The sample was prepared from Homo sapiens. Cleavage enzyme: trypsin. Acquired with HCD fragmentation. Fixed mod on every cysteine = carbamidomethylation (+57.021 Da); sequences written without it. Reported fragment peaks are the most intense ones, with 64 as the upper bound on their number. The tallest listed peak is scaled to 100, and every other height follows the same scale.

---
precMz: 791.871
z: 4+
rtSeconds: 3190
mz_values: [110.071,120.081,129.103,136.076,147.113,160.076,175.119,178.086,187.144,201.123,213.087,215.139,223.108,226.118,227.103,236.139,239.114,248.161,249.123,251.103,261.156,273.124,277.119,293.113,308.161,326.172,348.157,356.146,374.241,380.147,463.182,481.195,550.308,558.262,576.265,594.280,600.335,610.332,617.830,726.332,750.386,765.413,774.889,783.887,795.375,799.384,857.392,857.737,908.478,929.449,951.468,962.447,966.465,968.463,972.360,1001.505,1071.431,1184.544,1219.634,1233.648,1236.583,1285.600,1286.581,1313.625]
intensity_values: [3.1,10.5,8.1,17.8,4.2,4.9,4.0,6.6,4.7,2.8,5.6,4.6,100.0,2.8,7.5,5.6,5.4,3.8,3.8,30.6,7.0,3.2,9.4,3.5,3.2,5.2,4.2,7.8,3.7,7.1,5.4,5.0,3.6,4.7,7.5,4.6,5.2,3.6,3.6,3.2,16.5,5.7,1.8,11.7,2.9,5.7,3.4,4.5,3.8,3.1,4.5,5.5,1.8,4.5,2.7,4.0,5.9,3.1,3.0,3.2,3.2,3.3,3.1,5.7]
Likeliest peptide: SYETLVDFDNHLDDIRNDWTNPEINK with an M+1 precursor
Assignment confidence: 0.90
Elemental formula: C138H203N37O49; Backbone bonds with an ion: 10 of 25; Protein: ER membrane protein complex subunit 8 (EMC8, O43402); Species: Homo sapiens; Neutral mass: 3163.455 Da (M+1 peak); Order not fixed by the main ion series: S1-Y2, V6-D14, I15-D18, W19-N21, P22-E23
Fragment annotation: 110.07: immonium H, 120.08: immonium F, 129.10: y_1-H2O, 136.08: immonium Y, 147.11: y_1, 187.14: internal TL-CO, 215.14: internal TL, 223.11: a_2, 227.10: internal PE, 251.10: b_2, 261.16: y_2, 293.11: internal YE, 374.24: y_3, 380.15: b_3, 463.18: b_4-H2O, 481.20: b_4, 576.27: b_5-H2O, 594.28: b_5, 600.34: y_5, 750.39: y_12++, 799.38: y_13-NH3++, 1001.51: y_8, 1285.60: y_21++